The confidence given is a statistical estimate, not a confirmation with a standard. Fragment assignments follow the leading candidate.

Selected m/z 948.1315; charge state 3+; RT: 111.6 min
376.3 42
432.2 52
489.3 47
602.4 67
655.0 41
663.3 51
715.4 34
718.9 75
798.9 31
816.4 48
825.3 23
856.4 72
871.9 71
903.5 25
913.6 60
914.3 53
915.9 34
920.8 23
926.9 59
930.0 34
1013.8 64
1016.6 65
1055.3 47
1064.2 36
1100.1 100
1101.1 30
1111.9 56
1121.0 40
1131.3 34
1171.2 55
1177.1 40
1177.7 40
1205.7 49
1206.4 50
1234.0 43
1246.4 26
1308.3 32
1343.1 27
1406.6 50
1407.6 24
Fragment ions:
y1	376.3
y2	489.3
y3	602.4
y4	715.4
y5	816.4
y7	1016.6
y10	1406.6
y13^2	871.9
y20^2	1206.4
b2	432.2
b7	825.3
b11^2	655.0
b12^2	718.9
b13^2	798.9
b14^2	856.4
b15^2	914.3
b17^2	1013.8
b18^2	1064.2
b19^2	1121.0
b21^2	1234.0
y14-NH3^2 or y14-H2O^2	920.8
y19^2 or b20^2	1177.7
y10+i	1407.6
First choice: (+229.16)-SDGPPAAC(+57.02)DAHQC(+57.02)DDAETILLK(+229.16)
Estimated probability: 99%
Mods: a TMT 6/10/11-plex tag on the N-terminus, carbamidomethylation on C8, carbamidomethylation on C13 and a TMT 6/10/11-plex tag on K22; Molecular formula: C113[13C]8H194N30[15N]2O42S2; Mass error: +1.7 ppm; Cleavages seen: 13 of 21; Species: Homo sapiens

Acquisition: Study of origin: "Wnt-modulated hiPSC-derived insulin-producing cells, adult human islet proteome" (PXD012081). The sample comes from Homo sapiens. The proteins were cleaved with trypsin. Spectra were acquired by CID fragmentation; the instrument was Orbitrap Fusion. Fragment m/z values are accurate only to about 0.5.